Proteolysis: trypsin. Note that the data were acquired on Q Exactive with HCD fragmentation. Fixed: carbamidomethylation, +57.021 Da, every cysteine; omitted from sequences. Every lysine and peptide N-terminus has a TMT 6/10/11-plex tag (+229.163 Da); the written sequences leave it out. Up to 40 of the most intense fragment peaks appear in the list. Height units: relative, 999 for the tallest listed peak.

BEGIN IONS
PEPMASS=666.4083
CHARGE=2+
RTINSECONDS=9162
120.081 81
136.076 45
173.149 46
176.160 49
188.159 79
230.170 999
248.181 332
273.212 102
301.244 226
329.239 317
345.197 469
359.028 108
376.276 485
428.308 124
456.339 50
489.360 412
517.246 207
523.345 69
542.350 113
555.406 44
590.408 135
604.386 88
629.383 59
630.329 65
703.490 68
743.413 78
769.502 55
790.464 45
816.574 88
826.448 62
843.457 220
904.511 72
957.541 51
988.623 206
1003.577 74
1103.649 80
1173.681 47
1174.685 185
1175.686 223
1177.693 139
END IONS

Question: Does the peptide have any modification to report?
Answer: No modification to report.

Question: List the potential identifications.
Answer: VVNWDIK
Conf.: very strong, 99%

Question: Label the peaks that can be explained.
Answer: y1 376.28; y2 489.36; y3 604.39; y4 790.46; y5 904.51; y6 1003.58; b1 329.24; b2 428.31; b3 542.35; b5 843.46; a1 301.24; whole tag 230.17

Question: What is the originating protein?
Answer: Neurobeachin-like protein 1 (NBEAL1, Q6ZS30), residues 859 to 865.

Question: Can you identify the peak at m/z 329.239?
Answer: The annotation at m/z 329.239 is b1, which stands for the first residue (V), charge 1+.

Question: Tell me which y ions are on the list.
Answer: y1, y2, y3, y4, y5 and y6.

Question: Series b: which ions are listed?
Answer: b1, b2, b3 and b5.